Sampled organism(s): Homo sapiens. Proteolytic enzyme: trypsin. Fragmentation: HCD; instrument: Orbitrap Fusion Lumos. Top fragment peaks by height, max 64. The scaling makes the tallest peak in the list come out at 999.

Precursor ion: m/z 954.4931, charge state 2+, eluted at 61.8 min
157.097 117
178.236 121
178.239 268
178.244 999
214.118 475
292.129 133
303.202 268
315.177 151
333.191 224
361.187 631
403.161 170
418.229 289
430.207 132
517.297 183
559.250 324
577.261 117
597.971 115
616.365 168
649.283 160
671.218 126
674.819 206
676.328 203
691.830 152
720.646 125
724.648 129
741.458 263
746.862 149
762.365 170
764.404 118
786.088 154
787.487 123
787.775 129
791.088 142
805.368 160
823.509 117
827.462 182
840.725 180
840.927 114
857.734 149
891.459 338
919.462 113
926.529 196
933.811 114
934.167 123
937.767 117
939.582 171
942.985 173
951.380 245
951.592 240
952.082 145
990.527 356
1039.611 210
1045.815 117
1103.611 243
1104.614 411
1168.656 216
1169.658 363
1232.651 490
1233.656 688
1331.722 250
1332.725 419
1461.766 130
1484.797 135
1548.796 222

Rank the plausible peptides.
#1 [Carbamyl]-LGFSEVELVQM[Oxidation]VVDGVK: 0.90

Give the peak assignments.
b1 (157.097), b2 (214.118), int GFS (292.129), y3 (303.202), a3 (333.191), b3 (361.187), y4 (418.229), b4-H2O (430.207), y5 (517.297), b5-H2O (559.250), b5 (577.261), y6 (616.365), b6 (676.328), b7 (805.368), y8-CH4SO (827.462), y8 (891.459), y9-CH4SO (926.529), y9 (990.527), y10-CH4SO (1039.611), y10 (1103.611), y11-CH4SO (1168.656), y11 (1232.651), y11 isotope (1233.656), y12 (1331.722)

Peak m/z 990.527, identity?
The ion observed at m/z 990.527 is y9. It represents the last 9 residues (VQMVVDGVK), charge 1+.

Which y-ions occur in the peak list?
y3, y4, y5, y6, y8, y9, y10, y11 and y12.

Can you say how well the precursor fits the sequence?
Calculated m/z: 954.4928; error: +0.3 ppm.

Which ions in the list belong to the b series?
b1, b2, b3, b5, b6 and b7.